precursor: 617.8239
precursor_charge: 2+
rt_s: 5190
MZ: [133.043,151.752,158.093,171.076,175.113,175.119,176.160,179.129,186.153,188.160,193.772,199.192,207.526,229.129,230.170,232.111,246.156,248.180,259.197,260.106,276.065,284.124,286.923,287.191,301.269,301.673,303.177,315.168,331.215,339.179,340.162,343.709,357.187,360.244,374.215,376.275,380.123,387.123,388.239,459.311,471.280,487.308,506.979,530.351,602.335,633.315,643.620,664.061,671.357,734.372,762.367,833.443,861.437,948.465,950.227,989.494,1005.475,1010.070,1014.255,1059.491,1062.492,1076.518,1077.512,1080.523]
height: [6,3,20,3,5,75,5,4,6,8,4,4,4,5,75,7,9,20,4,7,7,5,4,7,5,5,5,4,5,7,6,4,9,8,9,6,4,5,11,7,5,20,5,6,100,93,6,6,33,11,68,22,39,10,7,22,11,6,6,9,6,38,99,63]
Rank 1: [TMT6plex]-GTVDC[Carbamidomethyl]VQAR, probability 99%
Modifications: a TMT 6/10/11-plex tag on the N-terminus and carbamidomethylation on C5
Formula: C47[13C]4H88N15[15N]O17S
Monoisotopic mass: 1233.6339 Da
Intensity explained: 60%
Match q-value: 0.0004
From protein: Programmed cell death protein 4 (PDCD4, Q53EL6)
Residues: 284-292
Order taken from the database: none
What each peak is: 602.335 = b_4; 633.315 = y_5; 175.119 = y_1; 230.170 = whole tag; 762.367 = b_5; 861.437 = b_6; 989.494 = b_7; 833.443 = a_6; 487.308 = b_3; 158.093 = y_1-NH3; 388.239 = b_2; 734.372 = a_5; 948.465 = y_8; 357.187 = y_3-NH3; 374.215 = y_3; 246.156 = y_2; 360.244 = a_2; 459.311 = a_3; 276.065 = internal-DC[Carbamidomethyl]; 232.111 = internal-C[Carbamidomethyl]V-CO; 287.191 = b_1; 260.106 = internal-C[Carbamidomethyl]V; 133.043 = imm C(cam); 229.129 = y_2-NH3; 259.197 = a_1

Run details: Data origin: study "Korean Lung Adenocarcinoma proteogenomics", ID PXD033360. The biological material was derived from Homo sapiens. Digestion protease: trypsin. Which instrument and fragmentation? Q Exactive and HCD.